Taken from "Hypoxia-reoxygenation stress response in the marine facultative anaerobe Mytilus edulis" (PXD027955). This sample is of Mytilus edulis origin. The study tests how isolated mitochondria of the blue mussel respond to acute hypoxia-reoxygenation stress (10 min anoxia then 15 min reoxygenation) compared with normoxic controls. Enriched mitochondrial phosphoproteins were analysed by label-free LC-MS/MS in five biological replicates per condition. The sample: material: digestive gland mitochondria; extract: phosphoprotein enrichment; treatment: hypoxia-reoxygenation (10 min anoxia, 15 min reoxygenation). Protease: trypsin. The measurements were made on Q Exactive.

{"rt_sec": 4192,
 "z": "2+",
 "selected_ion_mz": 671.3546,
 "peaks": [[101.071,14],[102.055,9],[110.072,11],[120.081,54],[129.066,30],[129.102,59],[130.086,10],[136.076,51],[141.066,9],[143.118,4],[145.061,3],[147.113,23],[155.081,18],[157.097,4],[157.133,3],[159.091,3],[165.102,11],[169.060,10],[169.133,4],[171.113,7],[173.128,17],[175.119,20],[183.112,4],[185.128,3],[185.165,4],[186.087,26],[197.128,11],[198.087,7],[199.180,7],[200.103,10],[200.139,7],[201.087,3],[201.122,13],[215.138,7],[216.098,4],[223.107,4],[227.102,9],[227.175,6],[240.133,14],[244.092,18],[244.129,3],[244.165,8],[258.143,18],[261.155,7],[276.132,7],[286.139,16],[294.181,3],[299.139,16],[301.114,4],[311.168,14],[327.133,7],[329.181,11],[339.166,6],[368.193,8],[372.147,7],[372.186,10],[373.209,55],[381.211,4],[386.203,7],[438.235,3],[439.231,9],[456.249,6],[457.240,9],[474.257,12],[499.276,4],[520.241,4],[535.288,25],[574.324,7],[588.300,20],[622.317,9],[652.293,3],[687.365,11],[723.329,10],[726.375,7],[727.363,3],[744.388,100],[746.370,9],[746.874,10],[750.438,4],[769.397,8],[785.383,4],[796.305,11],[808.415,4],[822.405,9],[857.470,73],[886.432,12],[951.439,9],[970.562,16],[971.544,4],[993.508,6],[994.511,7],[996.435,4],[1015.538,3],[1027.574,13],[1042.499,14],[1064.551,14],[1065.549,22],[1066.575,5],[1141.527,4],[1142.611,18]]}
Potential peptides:
- AGAN(deam)GLLGVNTPEK 0.99
Modifications: deamidation on N4
Monoisotopic mass: 1340.6936 Da
Precursor error: +0.8 ppm
Bonds covered: 11 of 13
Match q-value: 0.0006
Labelled peaks:
mz,ion
744.388,y(7)+
857.470,y(8)+
129.102,y(1)-H2O+
373.209,y(3)+
129.066,b(2)+
147.113,y(1)+
588.300,y(5)+
1142.611,y(11)+
258.143,y(2)-H2O+
244.092,int. GAN(deam)
970.562,y(9)+
286.139,int. N(deam)GL
101.071,a(2)+
1027.574,y(10)+
474.257,y(4)+
687.365,y(6)+
372.186,int. GVNT
130.086,y(1)-NH3+
200.103,b(3)+
102.055,immonium E
726.375,y(7)-H2O+
372.147,b(5)+
456.249,y(4)-H2O+
301.114,int. GAN(deam)G
727.363,y(7)-NH3+